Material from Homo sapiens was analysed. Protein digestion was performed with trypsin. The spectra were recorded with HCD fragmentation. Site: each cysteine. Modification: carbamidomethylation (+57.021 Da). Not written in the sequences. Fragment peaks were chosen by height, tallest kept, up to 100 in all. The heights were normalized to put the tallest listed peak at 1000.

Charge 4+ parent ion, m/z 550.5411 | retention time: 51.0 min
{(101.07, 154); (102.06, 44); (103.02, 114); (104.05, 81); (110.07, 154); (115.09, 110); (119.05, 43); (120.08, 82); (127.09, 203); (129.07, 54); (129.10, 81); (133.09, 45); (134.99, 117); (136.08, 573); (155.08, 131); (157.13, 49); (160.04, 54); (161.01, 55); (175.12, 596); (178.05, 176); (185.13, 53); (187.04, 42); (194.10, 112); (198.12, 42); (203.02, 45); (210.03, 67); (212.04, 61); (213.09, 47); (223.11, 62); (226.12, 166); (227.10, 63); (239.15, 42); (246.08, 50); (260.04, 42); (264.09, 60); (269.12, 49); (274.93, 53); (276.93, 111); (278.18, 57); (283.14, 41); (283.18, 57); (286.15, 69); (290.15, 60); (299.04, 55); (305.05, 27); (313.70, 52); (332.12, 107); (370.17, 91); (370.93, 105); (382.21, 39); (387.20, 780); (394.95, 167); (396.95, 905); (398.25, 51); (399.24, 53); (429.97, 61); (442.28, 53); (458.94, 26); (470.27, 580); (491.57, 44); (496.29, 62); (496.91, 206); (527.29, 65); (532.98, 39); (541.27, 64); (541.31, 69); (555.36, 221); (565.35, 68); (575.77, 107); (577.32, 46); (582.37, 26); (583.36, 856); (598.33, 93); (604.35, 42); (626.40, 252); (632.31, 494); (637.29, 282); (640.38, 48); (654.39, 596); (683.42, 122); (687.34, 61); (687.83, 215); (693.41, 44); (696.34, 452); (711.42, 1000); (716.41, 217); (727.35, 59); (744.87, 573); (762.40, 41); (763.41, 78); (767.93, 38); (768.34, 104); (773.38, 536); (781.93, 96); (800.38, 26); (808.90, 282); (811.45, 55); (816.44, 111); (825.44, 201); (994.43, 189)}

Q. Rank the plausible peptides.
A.
1. ERLALAGPQLRPEMSYPDR (99%)

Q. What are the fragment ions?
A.
101.07: imm. Q
102.06: a1
104.05: imm. M
127.09: GP-CO internal
129.07: AG internal
136.08: imm. Y
155.08: GP internal
157.13: LA-CO internal
175.12: y1
185.13: LA internal
194.10: y3++
198.12: PQ-CO internal
213.09: PD internal
226.12: PQ internal
227.10: PE internal
269.12: b2-NH3
283.14: GPQ internal
283.18: b5-H2O++
286.15: b2
290.15: y2
370.17: y3-NH3
382.21: b3-NH3
387.20: y3
398.25: QLR internal
399.24: b3
442.28: a4
470.27: b4
496.29: LRPE internal
496.91: y12+++
555.36: a5
565.35: b5-H2O
575.77: y9++
583.36: b5
626.40: a6
632.31: y10++
637.29: y5
654.39: b6
683.42: a7
687.34: y11-H2O++
687.83: y11-NH3++
693.41: b7-H2O
696.34: y11++
711.42: b7
716.41: b13++
744.87: y12++
768.34: y6
773.38: y13++
781.93: b14++
800.38: y14-NH3++
808.90: y14++
816.44: b15-H2O++
825.44: b15++
994.43: y8